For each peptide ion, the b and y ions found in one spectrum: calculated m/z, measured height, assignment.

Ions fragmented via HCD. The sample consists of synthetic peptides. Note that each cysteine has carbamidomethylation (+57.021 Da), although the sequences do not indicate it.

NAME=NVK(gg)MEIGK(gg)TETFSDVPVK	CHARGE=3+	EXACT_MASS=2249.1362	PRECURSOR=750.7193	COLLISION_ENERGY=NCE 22
147.1128 / 70 y_1
214.1186 / 230 b_2
343.2340 / 320 y_3
442.3024 / 160 y_4
456.2565 / 230 b_3
557.3293 / 60 y_5
564.7952 / 100 b_8^2
587.2970 / 50 b_4
615.3190 / 150 b_9^2
644.3614 / 210 y_6
679.8403 / 160 b_10^2
682.8564 / 80 y_11^2
711.3672 / 200 y_12^2
716.3396 / 120 b_5
730.3641 / 80 b_11^2
767.9092 / 140 y_13^2
791.4298 / 230 y_7
829.4236 / 170 b_6
832.4305 / 130 y_14^2
886.4451 / 30 b_7
892.4775 / 390 y_8
897.9507 / 360 y_15^2
904.9278 / 110 b_14^2
954.4620 / 90 b_15^2
1019.0197 / 999 y_16^2
1021.5201 / 200 y_9
1052.5226 / 40 b_17^2
1122.5677 / 250 y_10
1128.5830 / 60 b_8

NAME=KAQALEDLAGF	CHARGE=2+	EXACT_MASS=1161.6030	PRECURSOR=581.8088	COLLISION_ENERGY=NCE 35
166.0863 / 999 y_1
200.1394 / 30 b_2
223.1077 / 699 y_2
294.1448 / 70 y_3
328.1979 / 50 b_3
378.6980 / 30 b_7^2
399.2350 / 60 b_4
512.3191 / 90 b_5
641.3617 / 60 b_6
756.3887 / 330 b_7
869.4727 / 180 b_8
940.5098 / 100 b_9
997.5313 / 50 b_10

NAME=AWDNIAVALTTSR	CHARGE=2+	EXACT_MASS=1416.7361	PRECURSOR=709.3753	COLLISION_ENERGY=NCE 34
175.1190 / 60 y_1
258.1237 / 250 b_2
262.1510 / 30 y_2
363.1987 / 50 y_3
373.1506 / 100 b_3
464.2463 / 100 y_4
487.1936 / 80 b_4
577.3304 / 120 y_5
600.2776 / 80 b_5
648.3675 / 350 y_6
671.3148 / 20 b_6
747.4359 / 350 y_7
818.4730 / 999 y_8
931.5571 / 130 y_9
1045.6000 / 170 y_10
1160.6270 / 320 y_11

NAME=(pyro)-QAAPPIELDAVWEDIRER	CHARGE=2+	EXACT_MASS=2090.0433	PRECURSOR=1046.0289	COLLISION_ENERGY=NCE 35
175.1190 / 260 y_1
304.1616 / 60 y_2
351.1663 / 240 b_4
448.2191 / 60 b_5
460.2627 / 40 y_3
561.3031 / 110 b_6
573.3467 / 450 y_4
587.3042 / 999 y_9^2
644.8177 / 60 y_10^2
688.3737 / 110 y_5
690.3457 / 60 b_7
701.3597 / 180 y_11^2
765.8810 / 40 y_12^2
817.4163 / 40 y_6
870.9494 / 60 y_14^2
919.4758 / 430 y_15^2
954.9943 / 50 y_16^2
989.4938 / 40 b_10
1003.4955 / 70 y_7
1102.5640 / 30 y_8
1173.6011 / 110 y_9
1288.6281 / 50 y_10
1401.7122 / 40 y_11
1530.7546 / 30 y_12